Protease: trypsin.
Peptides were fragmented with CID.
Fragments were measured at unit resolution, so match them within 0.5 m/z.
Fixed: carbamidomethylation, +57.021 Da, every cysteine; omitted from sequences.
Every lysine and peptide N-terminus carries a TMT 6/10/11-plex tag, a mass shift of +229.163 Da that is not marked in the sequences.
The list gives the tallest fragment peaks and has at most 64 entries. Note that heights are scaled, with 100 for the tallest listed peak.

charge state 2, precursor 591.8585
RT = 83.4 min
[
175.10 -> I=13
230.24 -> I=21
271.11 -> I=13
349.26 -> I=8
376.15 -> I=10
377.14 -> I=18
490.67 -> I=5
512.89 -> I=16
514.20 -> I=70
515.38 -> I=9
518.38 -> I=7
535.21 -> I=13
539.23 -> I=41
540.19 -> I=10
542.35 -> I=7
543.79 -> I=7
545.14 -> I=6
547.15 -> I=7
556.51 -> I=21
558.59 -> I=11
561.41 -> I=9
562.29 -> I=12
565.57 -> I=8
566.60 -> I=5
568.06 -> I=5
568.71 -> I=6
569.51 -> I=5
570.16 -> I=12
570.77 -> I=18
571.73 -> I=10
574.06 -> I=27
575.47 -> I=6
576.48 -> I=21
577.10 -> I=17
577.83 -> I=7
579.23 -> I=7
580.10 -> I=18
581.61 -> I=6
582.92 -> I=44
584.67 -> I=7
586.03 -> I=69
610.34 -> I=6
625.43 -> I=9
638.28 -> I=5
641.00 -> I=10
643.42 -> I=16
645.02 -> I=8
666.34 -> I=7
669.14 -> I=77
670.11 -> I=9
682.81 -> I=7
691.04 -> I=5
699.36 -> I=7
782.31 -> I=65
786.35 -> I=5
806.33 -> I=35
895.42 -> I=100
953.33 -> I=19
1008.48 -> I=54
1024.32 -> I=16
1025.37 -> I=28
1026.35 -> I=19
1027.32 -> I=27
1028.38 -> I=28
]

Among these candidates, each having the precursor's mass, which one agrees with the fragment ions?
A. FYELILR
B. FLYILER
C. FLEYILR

Choose A, FYELILR.

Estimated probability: 98%
Peak assignments:
- y1, 175.10
- y2-NH3, 271.11
- a1, 349.26
- b1, 377.14
- y4, 514.20
- y4 M+1, 515.38
- b2, 540.19
- precursor-H2O^2, 582.92
- y5, 643.42
- b3, 669.14
- b3 M+1, 670.11
- b4, 782.31
- y6, 806.33
- b5, 895.42
- b6, 1008.48